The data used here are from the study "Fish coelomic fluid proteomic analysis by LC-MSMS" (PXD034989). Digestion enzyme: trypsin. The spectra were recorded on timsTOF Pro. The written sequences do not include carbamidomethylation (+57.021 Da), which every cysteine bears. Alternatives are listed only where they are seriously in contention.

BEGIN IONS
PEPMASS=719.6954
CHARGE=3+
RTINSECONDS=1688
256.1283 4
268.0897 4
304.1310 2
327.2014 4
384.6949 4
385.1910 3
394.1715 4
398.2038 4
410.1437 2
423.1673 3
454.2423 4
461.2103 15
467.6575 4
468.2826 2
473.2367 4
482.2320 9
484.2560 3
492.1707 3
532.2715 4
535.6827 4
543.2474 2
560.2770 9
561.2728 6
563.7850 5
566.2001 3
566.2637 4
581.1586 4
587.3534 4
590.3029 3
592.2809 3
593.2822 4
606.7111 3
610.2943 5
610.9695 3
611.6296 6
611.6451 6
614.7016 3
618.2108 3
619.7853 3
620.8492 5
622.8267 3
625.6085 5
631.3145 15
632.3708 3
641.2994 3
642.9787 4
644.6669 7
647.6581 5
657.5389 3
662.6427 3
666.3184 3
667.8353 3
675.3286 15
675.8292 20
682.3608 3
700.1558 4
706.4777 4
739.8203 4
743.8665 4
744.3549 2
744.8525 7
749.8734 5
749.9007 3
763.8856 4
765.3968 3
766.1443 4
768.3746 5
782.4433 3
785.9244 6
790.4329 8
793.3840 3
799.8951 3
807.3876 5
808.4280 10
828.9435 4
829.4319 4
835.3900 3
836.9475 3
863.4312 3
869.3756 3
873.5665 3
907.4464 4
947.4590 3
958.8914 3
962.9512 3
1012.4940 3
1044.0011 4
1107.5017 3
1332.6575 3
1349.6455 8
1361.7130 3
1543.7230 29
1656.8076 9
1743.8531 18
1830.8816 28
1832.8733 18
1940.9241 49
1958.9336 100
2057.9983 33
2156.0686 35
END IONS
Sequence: VVQSSLGHPQGVAEHAVDGNR, probability 99%
Modified residues: none; Chemical formula: C90H145N31O31; Calculated monoisotopic mass: 2156.0723 Da; Mass error: -3.7 ppm; Bonds covered: 12 of 20; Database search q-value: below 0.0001; Measured neutral mass: 2156.064 Da; Residues the ladder does not order: P9-E14, D18-R21
Ions assigned: 327.2014: b3, 384.6949: y7(2+), 461.2103: y4, 543.2474: y5-NH3, 560.2770: y5, 631.3145: y6, 666.3184: y13-H2O(2+), 675.3286: y13(2+), 675.8292: y13(2+) iso1, 743.8665: y14(2+), 763.8856: b15(2+), 768.3746: y7, 808.4280: b8, 863.4312: y17-H2O(2+), 1107.5017: y11-NH3, 1349.6455: y13, 1543.7230: y15, 1656.8076: y16, 1743.8531: y17, 1830.8816: y18, 1940.9241: y19-H2O, 1958.9336: y19, 2057.9983: y20